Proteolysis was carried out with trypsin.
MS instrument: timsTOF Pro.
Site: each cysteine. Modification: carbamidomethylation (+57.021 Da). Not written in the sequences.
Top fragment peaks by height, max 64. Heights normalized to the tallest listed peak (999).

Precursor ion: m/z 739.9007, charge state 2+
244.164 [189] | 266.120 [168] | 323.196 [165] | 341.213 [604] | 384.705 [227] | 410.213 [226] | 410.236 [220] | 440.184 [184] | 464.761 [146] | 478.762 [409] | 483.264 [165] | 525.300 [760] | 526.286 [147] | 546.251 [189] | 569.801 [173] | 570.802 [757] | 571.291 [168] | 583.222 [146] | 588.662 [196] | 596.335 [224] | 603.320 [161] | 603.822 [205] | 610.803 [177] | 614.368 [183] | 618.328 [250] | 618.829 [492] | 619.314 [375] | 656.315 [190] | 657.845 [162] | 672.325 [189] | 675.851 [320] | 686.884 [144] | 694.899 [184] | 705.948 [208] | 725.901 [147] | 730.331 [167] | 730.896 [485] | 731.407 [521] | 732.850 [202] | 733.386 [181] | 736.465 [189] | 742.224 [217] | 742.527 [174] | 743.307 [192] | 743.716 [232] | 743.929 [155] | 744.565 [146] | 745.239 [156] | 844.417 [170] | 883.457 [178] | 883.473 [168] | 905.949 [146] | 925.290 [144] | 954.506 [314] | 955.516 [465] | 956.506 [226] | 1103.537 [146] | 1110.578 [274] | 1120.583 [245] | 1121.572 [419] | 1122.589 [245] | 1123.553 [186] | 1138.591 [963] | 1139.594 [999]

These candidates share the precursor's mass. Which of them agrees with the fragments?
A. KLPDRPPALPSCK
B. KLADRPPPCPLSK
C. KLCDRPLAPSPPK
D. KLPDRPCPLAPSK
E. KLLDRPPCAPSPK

Selected: C, KLCDRPLAPSPPK. Matches among the b and y ions: 3 for A, 3 for B, 12 for C, 3 for D and 5 for E.

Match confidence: very high
Fragment ions:
- 244.164: y(2) +PK
- 341.213: y(3) +P
- 525.300: y(5) +PS
- 596.335: y(6) +A
- 619.314: y(11)++
- 675.851: y(12)++ +L
- 883.473: b(7)
- 954.506: b(8) +A
- 526.286: b(9)++ +P
- 1138.591: b(10) +S
- 569.801: b(10)++
- 618.328: b(11)++ +P
- 410.236: y(4)-H2O
- 610.803: y(11)-NH3++
- 656.315: b(5)-NH3
- 1120.583: b(10)-H2O
- 1121.572: b(10)-NH3
- 657.845: b(12)-H2O++
- 730.896: precursor-H2O++
- 1139.594: b(10) isotope